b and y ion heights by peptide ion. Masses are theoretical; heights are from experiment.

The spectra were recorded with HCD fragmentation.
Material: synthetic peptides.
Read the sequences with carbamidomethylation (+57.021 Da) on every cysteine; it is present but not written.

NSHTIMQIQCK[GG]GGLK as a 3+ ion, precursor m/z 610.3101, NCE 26
(147.113, 240) "y1"
(260.197, 90) "y2"
(317.218, 80) "y3"
(374.240, 250) "y4"
(388.708, 160) "y6(2+)"
(406.690, 320) "b7(2+)"
(452.737, 120) "y7(2+)"
(463.232, 110) "b8(2+)"
(509.279, 320) "y8(2+)"
(527.261, 90) "b9(2+)"
(553.273, 529) "b5"
(573.308, 100) "y9(2+)"
(616.378, 220) "y5"
(684.313, 450) "b6"
(728.345, 100) "b11(2+)"
(745.895, 190) "y12(2+)"
(776.408, 999) "y6"
(812.372, 999) "b7"
(814.424, 380) "y13(2+)"
(904.467, 939) "y7"
(925.456, 340) "b8"
(1017.551, 370) "y8"

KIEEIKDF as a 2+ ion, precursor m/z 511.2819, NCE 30
(166.086, 604) "y1"
(242.186, 395) "b2"
(281.113, 674) "y2"
(371.229, 163) "b3"
(409.208, 581) "y3"
(428.742, 999) "b7(2+)"
(500.271, 232) "b4"
(522.292, 302) "y4"
(613.356, 465) "b5"
(651.335, 163) "y5"
(741.451, 325) "b6"
(780.377, 744) "y6"
(856.477, 139) "b7"
(893.461, 441) "y7"

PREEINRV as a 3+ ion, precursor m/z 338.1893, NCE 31
(118.086, 30) "y1"
(127.584, 20) "b2(2+)"
(192.106, 90) "b3(2+)"
(254.161, 519) "b2"
(256.627, 190) "b4(2+)"
(274.187, 130) "y2"
(383.204, 260) "b3"
(388.230, 999) "y3"
(458.254, 160) "y7(2+)"
(501.314, 270) "y4"
(512.246, 699) "b4"
(630.357, 50) "y5"
(759.400, 40) "y6"

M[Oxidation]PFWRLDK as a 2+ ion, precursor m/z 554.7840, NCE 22
(147.113, 609) "y1"
(245.095, 380) "b2"
(262.140, 240) "y2"
(392.164, 290) "b3"
(432.740, 999) "y6(2+)"
(481.266, 240) "y7(2+)"
(481.731, 729) "b7(2+)"
(531.325, 190) "y4"
(717.404, 589) "y5"
(864.473, 619) "y6"
(961.525, 430) "y7"
(962.455, 649) "b7"

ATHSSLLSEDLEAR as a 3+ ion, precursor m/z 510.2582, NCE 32
(173.092, 10) "b2"
(175.119, 160) "y1"
(244.645, 30) "y4(2+)"
(246.156, 450) "y2"
(302.158, 10) "y5(2+)"
(310.151, 80) "b3"
(375.199, 470) "y3"
(397.183, 80) "b4"
(399.211, 30) "b8(2+)"
(410.196, 20) "y7(2+)"
(484.215, 170) "b5"
(488.283, 539) "y4"
(597.299, 519) "b6"
(603.310, 999) "y5"
(710.383, 210) "b7"
(732.352, 430) "y6"
(797.415, 50) "b8"
(819.384, 859) "y7"
(932.468, 40) "y8"
(1041.485, 90) "b10"

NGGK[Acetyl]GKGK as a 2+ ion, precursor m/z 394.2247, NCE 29
(147.113, 110) "y1"
(172.072, 260) "b2"
(204.134, 420) "y2"
(229.093, 60) "b3"
(280.182, 90) "y5(2+)"
(308.692, 160) "y6(2+)"
(332.229, 60) "y3"
(337.203, 999) "y7(2+)"
(389.251, 559) "y4"
(399.199, 50) "b4"
(559.356, 220) "y5"
(584.315, 20) "b6"
(616.378, 400) "y6"
(641.337, 30) "b7"
(673.399, 819) "y7"

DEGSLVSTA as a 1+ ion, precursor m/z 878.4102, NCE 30
(191.103, 151) "y2"
(245.077, 424) "b2"
(278.135, 121) "y3"
(302.098, 575) "b3"
(377.203, 61) "y4"
(389.130, 999) "b4"
(502.214, 741) "b5"
(601.283, 439) "b6"
(688.315, 76) "b7"
(789.362, 30) "b8"

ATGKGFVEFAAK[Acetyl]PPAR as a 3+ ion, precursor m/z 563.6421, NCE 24
(173.092, 20) "b2"
(220.634, 200) "y4(2+)"
(305.687, 70) "y5(2+)"
(341.206, 70) "y6(2+)"
(343.209, 40) "y3"
(358.208, 10) "b4"
(376.724, 70) "y7(2+)"
(395.708, 50) "b8(2+)"
(440.262, 999) "y4"
(450.259, 50) "y8(2+)"
(469.243, 110) "b9(2+)"
(504.761, 70) "b10(2+)"
(540.280, 10) "b11(2+)"
(562.298, 40) "b6"
(564.314, 120) "y10(2+)"
(610.367, 220) "y5"
(625.332, 20) "b12(2+)"
(661.367, 90) "b7"
(681.404, 400) "y6"
(752.441, 190) "y7"
(758.917, 20) "y14(2+)"
(790.409, 280) "b8"
(809.441, 10) "y15(2+)"
(899.510, 80) "y8"
(937.478, 110) "b9"
(1008.515, 70) "b10"
(1079.552, 70) "b11"
(1249.658, 40) "b12"

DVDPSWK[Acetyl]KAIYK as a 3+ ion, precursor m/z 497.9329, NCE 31
(147.113, 90) "y1"
(215.103, 200) "b2"
(310.176, 150) "y2"
(330.130, 40) "b3"
(396.753, 10) "y6(2+)"
(423.260, 30) "y3"
(489.792, 70) "y7(2+)"
(494.297, 50) "y4"
(533.308, 150) "y8(2+)"
(581.835, 999) "y9(2+)"
(622.392, 60) "y5"
(639.348, 260) "y10(2+)"
(792.498, 100) "y6"
(978.577, 80) "y7"
(1065.609, 90) "y8"